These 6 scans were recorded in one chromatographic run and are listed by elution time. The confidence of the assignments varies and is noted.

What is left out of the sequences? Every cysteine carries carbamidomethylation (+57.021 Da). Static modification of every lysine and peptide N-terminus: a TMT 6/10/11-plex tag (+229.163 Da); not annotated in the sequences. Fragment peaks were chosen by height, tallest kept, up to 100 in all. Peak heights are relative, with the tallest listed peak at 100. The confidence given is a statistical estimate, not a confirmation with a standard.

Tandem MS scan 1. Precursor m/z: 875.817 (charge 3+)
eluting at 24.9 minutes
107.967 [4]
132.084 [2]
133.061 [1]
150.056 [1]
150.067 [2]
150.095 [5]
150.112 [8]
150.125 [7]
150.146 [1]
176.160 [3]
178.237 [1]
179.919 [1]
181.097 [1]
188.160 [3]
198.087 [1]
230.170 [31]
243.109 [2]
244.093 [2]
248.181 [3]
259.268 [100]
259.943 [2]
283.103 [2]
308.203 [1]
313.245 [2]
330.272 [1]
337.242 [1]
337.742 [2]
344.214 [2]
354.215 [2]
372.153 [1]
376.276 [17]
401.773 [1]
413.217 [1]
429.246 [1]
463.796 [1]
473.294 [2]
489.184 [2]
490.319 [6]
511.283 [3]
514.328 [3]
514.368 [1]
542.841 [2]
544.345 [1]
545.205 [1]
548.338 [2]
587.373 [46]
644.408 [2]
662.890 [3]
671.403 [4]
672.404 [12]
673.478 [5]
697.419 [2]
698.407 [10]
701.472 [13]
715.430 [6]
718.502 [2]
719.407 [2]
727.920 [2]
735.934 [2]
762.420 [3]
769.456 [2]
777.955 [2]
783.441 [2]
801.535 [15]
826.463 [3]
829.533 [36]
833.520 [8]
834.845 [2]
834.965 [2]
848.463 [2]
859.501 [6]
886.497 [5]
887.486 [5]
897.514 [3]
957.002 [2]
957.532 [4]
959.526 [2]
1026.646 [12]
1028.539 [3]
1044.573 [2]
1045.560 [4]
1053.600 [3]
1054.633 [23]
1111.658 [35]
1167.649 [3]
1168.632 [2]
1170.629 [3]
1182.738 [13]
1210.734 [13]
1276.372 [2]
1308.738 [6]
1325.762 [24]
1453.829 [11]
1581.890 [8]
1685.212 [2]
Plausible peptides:
#1 NKQPQGVN(+0.98)QQSAGNQPNK (confidence 0.95)
Modifications: deamidation on N8 | Chemical formula: C102[13C]12H188N31[15N]3O36 | Monoisotopic mass: 2624.4239 Da
Identified fragments:
y1: 376.28
y2: 490.32
y3: 587.37
y4: 715.43
y6: 886.50
y7: 957.53
y8: 1044.57
b1: 344.21
b2: 701.47
b3: 829.53
b4 2+: 463.80
b5: 1054.63
b6: 1111.66
b7: 1210.73
b8: 1325.76
b9: 1453.83
b10: 1581.89
b11 2+: 834.97
y2-NH3: 473.29
y4-H2O: 697.42
y4-NH3: 698.41
b8-NH3: 1308.74
a2: 673.48
a3: 801.54
a5: 1026.65
a7: 1182.74
NQ internal: 243.11
N(+0.98)Q internal: 244.09
N(+0.98)QQ internal: 372.15
cleaved tag: 230.17

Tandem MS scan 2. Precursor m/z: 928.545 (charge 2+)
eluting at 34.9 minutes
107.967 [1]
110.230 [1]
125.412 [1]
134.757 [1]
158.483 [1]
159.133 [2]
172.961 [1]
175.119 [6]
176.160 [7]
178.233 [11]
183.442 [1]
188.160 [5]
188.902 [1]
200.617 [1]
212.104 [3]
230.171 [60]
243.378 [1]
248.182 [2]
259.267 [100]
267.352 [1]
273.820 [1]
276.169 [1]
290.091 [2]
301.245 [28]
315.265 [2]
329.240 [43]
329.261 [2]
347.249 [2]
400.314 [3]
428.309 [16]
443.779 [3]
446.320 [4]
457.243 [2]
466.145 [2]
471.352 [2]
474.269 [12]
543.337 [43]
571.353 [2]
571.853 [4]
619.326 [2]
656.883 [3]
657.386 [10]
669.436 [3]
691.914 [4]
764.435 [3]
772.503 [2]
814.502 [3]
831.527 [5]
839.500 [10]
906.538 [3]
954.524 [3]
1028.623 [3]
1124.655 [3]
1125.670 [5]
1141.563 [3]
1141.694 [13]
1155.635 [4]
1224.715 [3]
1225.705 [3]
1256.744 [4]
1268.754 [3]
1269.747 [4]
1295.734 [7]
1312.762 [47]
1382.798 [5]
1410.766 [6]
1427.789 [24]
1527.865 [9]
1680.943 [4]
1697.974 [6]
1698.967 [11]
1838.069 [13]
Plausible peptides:
#1 VVN(+0.98)GNPNVKPTTR as its M+1 isotope (confidence 0.90)
Modifications: deamidation on N3 | Chemical formula: C75[13C]8H141N21[15N]2O24 | Monoisotopic mass: 1854.0729 Da
Identified fragments:
y1: 175.12
y2: 276.17
y4: 474.27
y5: 831.53
y8: 1141.69
y8 2+: 571.35
y10: 1312.76
y10 2+: 656.88
y11: 1427.79
b1: 329.24
b2: 428.31
b3: 543.34
y4-NH3: 457.24
y5-NH3: 814.50
y10-NH3: 1295.73
y11-NH3: 1410.77
a1: 301.25
a2: 400.31
NP internal: 212.10
cleaved tag: 230.17
y8 2+ isotope: 571.85
y10 2+ isotope: 657.39

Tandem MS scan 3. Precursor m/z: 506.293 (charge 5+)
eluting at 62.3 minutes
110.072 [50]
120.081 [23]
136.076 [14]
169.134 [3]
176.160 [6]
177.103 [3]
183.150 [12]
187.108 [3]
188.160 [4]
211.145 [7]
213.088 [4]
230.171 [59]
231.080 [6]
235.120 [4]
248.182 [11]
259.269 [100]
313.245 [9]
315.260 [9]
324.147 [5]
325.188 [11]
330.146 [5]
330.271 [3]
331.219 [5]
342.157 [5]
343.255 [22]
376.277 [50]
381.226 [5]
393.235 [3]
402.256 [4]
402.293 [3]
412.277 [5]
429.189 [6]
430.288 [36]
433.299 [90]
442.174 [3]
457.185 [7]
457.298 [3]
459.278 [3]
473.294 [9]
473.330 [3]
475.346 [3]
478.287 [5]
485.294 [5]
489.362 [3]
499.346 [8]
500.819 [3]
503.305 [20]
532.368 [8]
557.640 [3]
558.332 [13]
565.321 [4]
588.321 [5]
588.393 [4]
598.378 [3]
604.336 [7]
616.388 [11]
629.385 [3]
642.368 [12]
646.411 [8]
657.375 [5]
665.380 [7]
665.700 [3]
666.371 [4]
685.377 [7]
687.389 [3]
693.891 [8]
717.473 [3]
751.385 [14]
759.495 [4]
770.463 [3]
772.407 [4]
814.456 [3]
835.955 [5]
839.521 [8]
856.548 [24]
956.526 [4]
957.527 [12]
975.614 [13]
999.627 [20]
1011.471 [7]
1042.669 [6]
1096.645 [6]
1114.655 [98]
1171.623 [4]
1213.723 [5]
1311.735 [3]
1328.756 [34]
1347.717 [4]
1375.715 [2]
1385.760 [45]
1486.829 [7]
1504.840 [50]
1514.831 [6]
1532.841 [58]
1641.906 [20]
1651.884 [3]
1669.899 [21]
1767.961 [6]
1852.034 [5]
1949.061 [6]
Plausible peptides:
#1 ISPDKDVDGFHPLNVGK as its M+2 isotope (confidence 0.99)
Modifications: only the fixed ones | Chemical formula: C106[13C]12H188N25[15N]3O32 | Monoisotopic mass: 2524.4258 Da
Identified fragments:
y1: 376.28
y2: 433.30
y3: 532.37
y4: 646.41
y5: 759.50
y6: 856.55
b1: 343.26
b2: 430.29
b4: 642.37
b5: 999.63
b6: 1114.66
b7: 1213.72
b8: 1328.76
b9: 1385.76
b10: 1532.84
b11: 1669.90
y4-NH3: 629.39
y6-NH3: 839.52
b2-H2O: 412.28
b6-H2O: 1096.65
b8-NH3: 1311.74
b10-H2O: 1514.83
b11-H2O: 1651.88
a1: 315.26
a2: 402.29
a3: 499.35
a10: 1504.84
a11: 1641.91
PL-CO internal: 183.15
PL internal: 211.15
PD internal: 213.09
HP internal: 235.12
PLN internal: 325.19
GFH internal: 342.16
DGFH internal: 457.19
DK internal: 473.29
DKD internal: 588.32
SPDK internal: 657.38
PDKD internal: 685.38
DKDV internal: 687.39
immonium H: 110.07
immonium F: 120.08
cleaved tag: 230.17

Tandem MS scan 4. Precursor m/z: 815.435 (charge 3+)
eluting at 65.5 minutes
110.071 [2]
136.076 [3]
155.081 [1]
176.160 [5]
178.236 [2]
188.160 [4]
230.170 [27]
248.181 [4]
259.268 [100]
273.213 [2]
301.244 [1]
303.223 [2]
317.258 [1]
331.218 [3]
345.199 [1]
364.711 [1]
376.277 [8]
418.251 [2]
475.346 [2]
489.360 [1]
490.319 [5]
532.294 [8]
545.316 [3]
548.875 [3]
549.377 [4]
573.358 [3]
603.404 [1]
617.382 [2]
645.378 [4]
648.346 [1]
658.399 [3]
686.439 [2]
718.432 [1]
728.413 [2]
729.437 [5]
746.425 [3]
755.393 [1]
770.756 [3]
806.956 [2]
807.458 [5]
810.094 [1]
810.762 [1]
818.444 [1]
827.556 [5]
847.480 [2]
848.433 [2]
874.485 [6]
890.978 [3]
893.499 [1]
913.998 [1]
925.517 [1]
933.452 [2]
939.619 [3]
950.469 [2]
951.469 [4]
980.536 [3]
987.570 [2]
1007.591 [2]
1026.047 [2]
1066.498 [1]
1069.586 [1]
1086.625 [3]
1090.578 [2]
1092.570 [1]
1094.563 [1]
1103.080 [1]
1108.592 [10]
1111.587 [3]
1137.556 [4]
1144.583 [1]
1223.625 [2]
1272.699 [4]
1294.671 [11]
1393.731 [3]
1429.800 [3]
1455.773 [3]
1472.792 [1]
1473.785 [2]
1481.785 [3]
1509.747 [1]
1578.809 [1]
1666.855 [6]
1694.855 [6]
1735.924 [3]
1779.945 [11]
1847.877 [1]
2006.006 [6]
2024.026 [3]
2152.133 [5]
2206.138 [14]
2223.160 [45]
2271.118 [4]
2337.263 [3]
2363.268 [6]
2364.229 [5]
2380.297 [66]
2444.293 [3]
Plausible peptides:
#1 TSNITQLVADQSGQIM(+15.99)NK + a sodium ion in place of a proton (+21.982 Da) (site open) (confidence 0.40)
Identified fragments:
y1: 376.28
y2: 490.32
b1: 331.22
b2: 418.25
b3: 532.29
b4: 645.38
b5: 746.43
b6: 874.49
b7: 987.57
b14: 1694.86
y3-CH4SO: 573.36
y4-CH4SO: 686.44
y9-CH4SO: 1223.63
y11-CH4SO: 1393.73
y14-CH4SO: 1735.92
b5-H2O: 728.41
a1: 303.22
a4: 617.38
a5: 718.43
a14: 1666.86
p: 2444.29
cleaved tag: 230.17

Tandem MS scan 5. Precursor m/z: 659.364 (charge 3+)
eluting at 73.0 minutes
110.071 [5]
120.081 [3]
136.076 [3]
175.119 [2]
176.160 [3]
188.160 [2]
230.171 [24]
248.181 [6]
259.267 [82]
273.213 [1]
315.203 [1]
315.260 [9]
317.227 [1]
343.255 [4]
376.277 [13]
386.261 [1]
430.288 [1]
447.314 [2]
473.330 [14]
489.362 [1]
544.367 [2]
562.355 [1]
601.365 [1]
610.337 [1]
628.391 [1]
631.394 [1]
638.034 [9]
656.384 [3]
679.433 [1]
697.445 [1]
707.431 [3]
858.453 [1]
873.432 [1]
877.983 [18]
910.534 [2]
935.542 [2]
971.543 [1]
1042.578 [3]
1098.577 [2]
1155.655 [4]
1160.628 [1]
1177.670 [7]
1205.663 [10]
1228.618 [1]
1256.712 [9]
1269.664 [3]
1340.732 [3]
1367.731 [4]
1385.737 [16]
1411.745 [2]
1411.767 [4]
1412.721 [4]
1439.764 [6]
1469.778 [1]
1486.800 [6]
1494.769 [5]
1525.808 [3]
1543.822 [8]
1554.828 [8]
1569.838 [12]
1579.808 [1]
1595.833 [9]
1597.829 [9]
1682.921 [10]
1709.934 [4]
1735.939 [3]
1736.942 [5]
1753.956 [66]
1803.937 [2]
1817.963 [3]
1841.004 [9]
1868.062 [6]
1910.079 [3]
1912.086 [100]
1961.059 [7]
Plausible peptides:
#1 LM(+15.99)TETLALEYAPK with a sodium ion in place of a proton (+21.982 Da) (unlocalised) (confidence 0.75)
Identified fragments:
y1: 376.28
y2: 473.33
y3: 544.37
y4: 707.43
y5: 858.45
y6: 971.54
y7: 1042.58
y8: 1155.66
y9: 1256.71
y11: 1486.80
b1: 343.26
b9: 1269.66
y10-H2O: 1367.73
y11-NH3: 1469.78
y12-CH4SO: 1569.84
b4-CH4SO: 656.38
b9-CH4SO: 1205.66
b11-CH4SO: 1439.76
a1: 315.26
p-CH4SO 3+: 638.03
immonium Y: 136.08
cleaved tag: 230.17

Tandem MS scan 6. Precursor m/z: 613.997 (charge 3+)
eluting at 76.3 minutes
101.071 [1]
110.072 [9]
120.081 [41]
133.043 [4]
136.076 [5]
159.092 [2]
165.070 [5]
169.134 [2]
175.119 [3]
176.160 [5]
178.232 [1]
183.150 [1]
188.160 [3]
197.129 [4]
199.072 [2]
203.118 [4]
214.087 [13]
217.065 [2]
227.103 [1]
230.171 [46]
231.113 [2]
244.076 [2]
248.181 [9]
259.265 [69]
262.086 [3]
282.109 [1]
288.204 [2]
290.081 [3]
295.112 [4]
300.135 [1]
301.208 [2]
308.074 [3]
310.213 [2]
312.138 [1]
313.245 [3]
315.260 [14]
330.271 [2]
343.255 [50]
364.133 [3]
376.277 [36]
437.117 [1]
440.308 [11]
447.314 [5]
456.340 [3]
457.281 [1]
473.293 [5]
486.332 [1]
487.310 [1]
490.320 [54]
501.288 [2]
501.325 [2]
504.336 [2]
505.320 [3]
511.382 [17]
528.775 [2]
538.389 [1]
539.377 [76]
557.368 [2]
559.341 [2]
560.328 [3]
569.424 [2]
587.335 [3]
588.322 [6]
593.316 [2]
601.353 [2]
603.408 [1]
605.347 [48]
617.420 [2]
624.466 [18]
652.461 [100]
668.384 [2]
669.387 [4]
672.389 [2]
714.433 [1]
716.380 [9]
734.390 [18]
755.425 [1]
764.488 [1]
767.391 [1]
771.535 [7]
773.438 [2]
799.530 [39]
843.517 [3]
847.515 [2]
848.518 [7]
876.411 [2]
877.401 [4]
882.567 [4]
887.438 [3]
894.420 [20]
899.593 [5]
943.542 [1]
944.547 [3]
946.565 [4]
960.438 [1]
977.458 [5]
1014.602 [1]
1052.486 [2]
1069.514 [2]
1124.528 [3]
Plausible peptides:
#1 LPVIFM(+15.99)CEN(+0.98)NK (confidence 0.99)
Modifications: oxidation on M6 and deamidation on N9 | Chemical formula: C76[13C]8H136N16[15N]2O23S2 | Monoisotopic mass: 1838.9676 Da
Identified fragments:
y1: 376.28
y2: 490.32
y3: 605.35
y4: 734.39
y5: 894.42
b1: 343.26
b2: 440.31
b3: 539.38
b4: 652.46
b5: 799.53
b6: 946.57
y2-NH3: 473.29
y3-H2O: 587.34
y3-NH3: 588.32
y4-H2O: 716.38
y5-H2O: 876.41
y5-NH3: 877.40
y6-CH4SO: 977.46
y7-CH4SO: 1124.53
b6-CH4SO: 882.57
a1: 315.26
a3: 511.38
a4: 624.47
a5: 771.54
PV-CO internal: 169.13
PV internal: 197.13
CE-CO internal: 262.09
CE internal: 290.08
FM(+15.99) internal: 295.11
M(+15.99)C internal: 308.07
PVI internal: 310.21
M(+15.99)CE internal: 437.12
PVIF internal: 457.28
immonium F: 120.08
immonium C(cam): 133.04
cleaved tag: 230.17

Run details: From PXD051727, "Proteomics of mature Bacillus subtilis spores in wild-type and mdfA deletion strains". The sample derives from Bacillus subtilis PY79. The sample: strain: PY79; material: mature spores; extract: high pH reversed-phase peptide fraction; fraction: 5. Proteins were digested with trypsin. The data come from Orbitrap Fusion.